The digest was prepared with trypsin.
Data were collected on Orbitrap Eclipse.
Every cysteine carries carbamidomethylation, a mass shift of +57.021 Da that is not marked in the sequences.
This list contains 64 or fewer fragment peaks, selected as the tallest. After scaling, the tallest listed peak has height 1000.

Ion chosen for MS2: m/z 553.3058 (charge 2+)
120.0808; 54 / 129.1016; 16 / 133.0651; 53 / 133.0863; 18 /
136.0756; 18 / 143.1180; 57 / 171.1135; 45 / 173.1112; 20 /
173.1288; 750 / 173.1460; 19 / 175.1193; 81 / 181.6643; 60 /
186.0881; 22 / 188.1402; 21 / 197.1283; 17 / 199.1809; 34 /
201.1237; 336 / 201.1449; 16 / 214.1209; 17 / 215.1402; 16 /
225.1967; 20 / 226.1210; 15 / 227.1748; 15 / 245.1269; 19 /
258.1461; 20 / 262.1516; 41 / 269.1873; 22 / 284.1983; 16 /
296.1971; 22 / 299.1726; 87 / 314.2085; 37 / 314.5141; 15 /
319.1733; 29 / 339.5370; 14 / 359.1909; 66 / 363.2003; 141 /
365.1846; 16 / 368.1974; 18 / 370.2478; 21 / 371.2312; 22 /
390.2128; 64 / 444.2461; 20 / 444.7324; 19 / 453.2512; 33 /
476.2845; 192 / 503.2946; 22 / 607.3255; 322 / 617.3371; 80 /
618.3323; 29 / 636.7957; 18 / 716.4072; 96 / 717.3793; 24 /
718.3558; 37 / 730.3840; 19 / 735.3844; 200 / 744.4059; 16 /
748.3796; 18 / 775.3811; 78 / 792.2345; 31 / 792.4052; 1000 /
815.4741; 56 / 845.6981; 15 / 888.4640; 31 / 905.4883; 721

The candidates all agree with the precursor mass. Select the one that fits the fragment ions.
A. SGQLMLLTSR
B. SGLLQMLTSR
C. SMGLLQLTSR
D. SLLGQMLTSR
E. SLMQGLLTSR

D: SLLGQMLTSR. Matched b and y ions by option: 4 for A, 9 for B, 4 for C, 13 for D and 7 for E.

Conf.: confident
Assignments: 175.1193 y(1) | 262.1516 y(2) | 363.2003 y(3) | 476.2845 y(4) | 607.3255 y(5) | 735.3844 y(6) | 368.1974 y(6)^2 | 792.4052 y(7) | 905.4883 y(8) | 453.2512 y(8)^2 | 201.1237 b(2) | 314.2085 b(3) | 371.2312 b(4) | 245.1269 y(2)-17 | 717.3793 y(6)-18 | 718.3558 y(6)-17 | 359.1909 y(6)-18^2 | 775.3811 y(7)-17 | 888.4640 y(8)-17 | 444.2461 y(8)-18^2 | 444.7324 y(8)-17^2 | 296.1971 b(3)-18 | 173.1288 a(2) | 143.1180 int LG-28 | 171.1135 int LG | 186.0881 int GQ | 197.1283 int LT-18 | 199.1809 int LL-28 | 215.1402 int LT | 227.1748 int LL | 284.1983 int LLG | 299.1726 int LGQ